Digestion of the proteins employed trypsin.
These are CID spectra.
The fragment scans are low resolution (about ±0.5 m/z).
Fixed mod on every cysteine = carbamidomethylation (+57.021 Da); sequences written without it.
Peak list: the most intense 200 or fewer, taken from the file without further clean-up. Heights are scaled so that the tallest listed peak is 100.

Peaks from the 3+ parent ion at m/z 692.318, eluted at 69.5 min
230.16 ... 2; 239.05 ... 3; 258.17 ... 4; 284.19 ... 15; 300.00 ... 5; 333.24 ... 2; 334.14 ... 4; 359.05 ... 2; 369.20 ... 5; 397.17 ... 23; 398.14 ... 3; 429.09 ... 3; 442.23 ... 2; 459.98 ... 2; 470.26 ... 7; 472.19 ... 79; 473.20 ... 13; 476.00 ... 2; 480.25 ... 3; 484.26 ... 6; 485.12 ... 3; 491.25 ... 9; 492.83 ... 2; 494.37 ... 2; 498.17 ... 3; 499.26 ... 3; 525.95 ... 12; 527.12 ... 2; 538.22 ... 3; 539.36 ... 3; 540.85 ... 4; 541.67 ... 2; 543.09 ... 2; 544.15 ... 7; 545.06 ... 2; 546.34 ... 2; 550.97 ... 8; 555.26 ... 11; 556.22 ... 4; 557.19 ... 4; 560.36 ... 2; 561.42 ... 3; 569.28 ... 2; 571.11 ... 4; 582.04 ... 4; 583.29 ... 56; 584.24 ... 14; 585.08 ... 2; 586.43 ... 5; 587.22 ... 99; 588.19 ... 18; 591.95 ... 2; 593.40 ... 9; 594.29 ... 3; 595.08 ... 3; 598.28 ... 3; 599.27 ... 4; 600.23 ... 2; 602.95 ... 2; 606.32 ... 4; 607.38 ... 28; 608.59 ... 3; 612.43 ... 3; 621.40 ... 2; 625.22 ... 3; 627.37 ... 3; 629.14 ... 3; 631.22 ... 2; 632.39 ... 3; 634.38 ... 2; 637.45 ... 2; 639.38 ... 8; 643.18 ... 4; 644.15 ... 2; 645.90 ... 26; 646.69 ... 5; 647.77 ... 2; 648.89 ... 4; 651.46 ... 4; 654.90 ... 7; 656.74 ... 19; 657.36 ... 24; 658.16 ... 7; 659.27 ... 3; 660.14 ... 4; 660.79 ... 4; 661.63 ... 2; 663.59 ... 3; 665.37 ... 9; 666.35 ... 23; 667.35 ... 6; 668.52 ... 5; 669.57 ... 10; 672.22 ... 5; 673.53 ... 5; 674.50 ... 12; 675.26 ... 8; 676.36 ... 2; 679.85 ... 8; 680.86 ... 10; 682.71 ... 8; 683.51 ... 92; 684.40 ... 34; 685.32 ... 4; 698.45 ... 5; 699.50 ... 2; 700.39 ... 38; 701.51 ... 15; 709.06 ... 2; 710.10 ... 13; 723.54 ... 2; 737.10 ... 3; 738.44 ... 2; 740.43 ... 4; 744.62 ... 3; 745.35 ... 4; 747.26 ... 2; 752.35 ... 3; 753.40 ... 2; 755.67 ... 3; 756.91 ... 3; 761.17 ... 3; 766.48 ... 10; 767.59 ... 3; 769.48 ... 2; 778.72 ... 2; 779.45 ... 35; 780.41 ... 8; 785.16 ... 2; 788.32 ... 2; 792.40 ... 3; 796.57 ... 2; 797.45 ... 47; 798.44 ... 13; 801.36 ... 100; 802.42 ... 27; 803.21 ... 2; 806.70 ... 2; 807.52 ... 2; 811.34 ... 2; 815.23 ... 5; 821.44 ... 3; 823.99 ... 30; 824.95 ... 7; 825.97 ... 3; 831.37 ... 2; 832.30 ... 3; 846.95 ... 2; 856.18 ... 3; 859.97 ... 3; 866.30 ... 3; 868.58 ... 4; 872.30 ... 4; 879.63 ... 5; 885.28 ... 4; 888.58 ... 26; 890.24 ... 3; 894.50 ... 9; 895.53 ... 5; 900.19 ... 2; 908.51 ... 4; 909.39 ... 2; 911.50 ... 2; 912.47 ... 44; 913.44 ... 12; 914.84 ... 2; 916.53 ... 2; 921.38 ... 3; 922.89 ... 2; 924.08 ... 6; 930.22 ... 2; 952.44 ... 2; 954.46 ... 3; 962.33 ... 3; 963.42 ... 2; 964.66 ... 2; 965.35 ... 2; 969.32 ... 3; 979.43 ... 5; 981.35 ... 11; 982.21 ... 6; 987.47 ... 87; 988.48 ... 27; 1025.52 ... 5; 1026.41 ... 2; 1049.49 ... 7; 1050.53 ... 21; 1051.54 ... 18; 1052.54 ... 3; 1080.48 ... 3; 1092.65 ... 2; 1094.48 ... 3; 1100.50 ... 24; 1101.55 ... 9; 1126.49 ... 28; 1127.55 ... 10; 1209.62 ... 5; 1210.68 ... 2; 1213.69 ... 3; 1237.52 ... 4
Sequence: [Acetyl]-ADAEDIQPLVCDNGTGMVK (0.90)
Modified residues: acetylation on the N-terminus | Formula: C85H139N23O33S2 | Monoisotopic mass: 2073.9347 Da | Intensity explained: 10% | Neutral mass: 2073.932 Da
Interpreted peaks: 429.09 (b4); 491.25 (y9^2); 544.15 (b5); 545.06 (b5 iso1); 645.90 (y12^2); 657.36 (b6); 658.16 (b6 iso1); 710.10 (y13^2); 766.48 (y14^2); 823.99 (y15^2); 888.58 (y16^2); 981.35 (y9); 982.21 (y9 iso1); 1080.48 (y10); 1094.48 (b10)